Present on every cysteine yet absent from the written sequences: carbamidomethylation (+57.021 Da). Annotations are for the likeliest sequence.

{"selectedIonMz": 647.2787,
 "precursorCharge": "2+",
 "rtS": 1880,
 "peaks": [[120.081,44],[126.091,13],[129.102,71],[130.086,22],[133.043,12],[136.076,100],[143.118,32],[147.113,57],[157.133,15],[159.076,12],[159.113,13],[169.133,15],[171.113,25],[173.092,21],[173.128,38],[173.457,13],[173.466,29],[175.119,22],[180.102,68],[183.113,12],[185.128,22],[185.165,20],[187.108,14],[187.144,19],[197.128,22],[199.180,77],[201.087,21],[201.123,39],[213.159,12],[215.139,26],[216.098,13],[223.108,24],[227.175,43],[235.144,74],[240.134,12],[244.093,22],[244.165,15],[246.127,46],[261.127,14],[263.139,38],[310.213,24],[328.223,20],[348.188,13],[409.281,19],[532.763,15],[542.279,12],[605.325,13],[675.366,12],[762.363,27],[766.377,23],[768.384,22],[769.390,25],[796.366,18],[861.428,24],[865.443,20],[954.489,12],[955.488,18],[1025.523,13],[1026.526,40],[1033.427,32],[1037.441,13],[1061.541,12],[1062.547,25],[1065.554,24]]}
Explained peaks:
147.113  y1
1033.427  y8
261.127  b2
129.102  y1-H2O
130.086  y1-NH3
197.128  b2-CH4SO
120.081  immonium F
136.076  immonium Y
Top candidate: LM[Oxidation]EMNSFYDK (confidence 60%)
Precursor neutral mass: 1292.543 Da

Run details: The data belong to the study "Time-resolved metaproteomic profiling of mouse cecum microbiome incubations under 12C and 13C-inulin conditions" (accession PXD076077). The proteins were cleaved with trypsin. Mass spectrometer: Orbitrap Fusion. Fragmentation method: HCD.